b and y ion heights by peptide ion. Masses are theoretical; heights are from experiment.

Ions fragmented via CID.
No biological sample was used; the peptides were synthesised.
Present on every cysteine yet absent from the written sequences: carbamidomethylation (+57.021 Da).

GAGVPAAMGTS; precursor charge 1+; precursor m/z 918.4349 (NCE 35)
395.159;1.0 (y4)
453.246;5.0 (b6)
466.197;2.0 (y5)
524.283;10.0 (b7)
634.286;100.0 (y7)
655.323;24.0 (b8)
712.345;11.0 (b9)
733.355;3.0 (y8)
790.376;6.0 (y9)
813.392;47.0 (b10)

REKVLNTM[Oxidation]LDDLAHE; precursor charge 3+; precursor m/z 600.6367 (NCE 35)
285.119;40.0 (y2)
286.151;8.0 (b2)
356.156;10.0 (y3)
370.724;4.0 (b6²⁺)
414.246;6.0 (b3)
421.248;4.0 (b7²⁺)
469.241;34.0 (y4)
480.211;8.0 (y8²⁺)
494.766;14.0 (b8²⁺)
513.314;14.0 (b4)
530.734;36.0 (y9²⁺)
584.267;24.0 (y5)
608.821;10.0 (b10²⁺)
626.398;26.0 (b5)
644.298;8.0 (y11²⁺)
666.335;94.0 (b11²⁺)
693.832;6.0 (y12²⁺)
699.294;50.0 (y6)
722.877;28.0 (b12²⁺)
740.441;36.0 (b6)
758.395;100.0 (b13²⁺)
812.378;60.0 (y7)
822.401;4.0 (y14²⁺)
826.925;8.0 (b14²⁺)
841.489;6.0 (b7)
959.414;14.0 (y8)
988.524;2.0 (b8)
1060.462;8.0 (y9)

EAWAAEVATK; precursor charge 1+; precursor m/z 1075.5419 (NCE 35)
319.198;3.0 (y3)
387.166;6.0 (b3)
418.266;39.0 (y4)
458.203;23.0 (b4)
529.241;42.0 (b5)
547.309;25.0 (y5)
618.346;30.0 (y6)
658.283;81.0 (b6)
689.383;28.0 (y7)
757.352;100.0 (b7)
828.389;80.0 (b8)
875.462;51.0 (y8)
929.436;47.0 (b9)
946.499;21.0 (y9)

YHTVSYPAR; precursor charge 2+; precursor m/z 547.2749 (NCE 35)
301.130;80.6 (b2)
343.209;8.3 (y3)
402.177;16.7 (b3)
465.743;13.9 (y8²⁺)
501.246;5.6 (b4)
506.272;8.3 (y4)
588.278;2.8 (b5)
593.304;19.4 (y5)
692.373;25.0 (y6)
751.341;5.6 (b6)
793.420;100.0 (y7)